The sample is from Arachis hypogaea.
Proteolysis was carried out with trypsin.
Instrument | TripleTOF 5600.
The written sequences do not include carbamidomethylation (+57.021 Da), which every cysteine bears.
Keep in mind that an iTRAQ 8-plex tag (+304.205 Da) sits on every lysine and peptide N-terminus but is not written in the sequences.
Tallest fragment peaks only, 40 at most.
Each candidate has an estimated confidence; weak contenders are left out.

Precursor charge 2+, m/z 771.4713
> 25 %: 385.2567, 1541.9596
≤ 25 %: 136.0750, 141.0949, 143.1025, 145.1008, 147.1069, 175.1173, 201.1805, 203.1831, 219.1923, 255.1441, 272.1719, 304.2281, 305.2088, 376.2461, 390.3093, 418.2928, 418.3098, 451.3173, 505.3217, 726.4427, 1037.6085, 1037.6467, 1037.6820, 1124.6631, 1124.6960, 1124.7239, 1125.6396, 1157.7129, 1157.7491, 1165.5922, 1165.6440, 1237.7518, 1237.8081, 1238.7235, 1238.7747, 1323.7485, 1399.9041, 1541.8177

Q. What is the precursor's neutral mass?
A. It is 1540.928 Da, since (m/z − 1.00728) × 2 gives that value.

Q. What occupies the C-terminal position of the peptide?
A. The residue is arginine (R).

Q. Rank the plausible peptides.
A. ISPTILLDIPR
Assignment confidence: high, 99%

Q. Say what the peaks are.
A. 1541.9596 -> precursor; 385.2567 -> y3; 418.2928 -> b1; 1124.6631 -> y10; 1037.6467 -> y9; 272.1719 -> y2; 505.3217 -> b2; 1157.7129 -> b8; 305.2088 -> whole tag; 175.1173 -> y1; 255.1441 -> y2-NH3; 726.4427 -> y6; 390.3093 -> a1

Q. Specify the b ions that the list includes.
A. b1, b2 and b8.

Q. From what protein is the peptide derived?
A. Aldehyde dehydrogenase (Ahy_A07g035083, A0A445CDC1), residues 337 to 347 (shared; other genes: 1).

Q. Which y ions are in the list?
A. y1, y2, y3, y6, y9 and y10.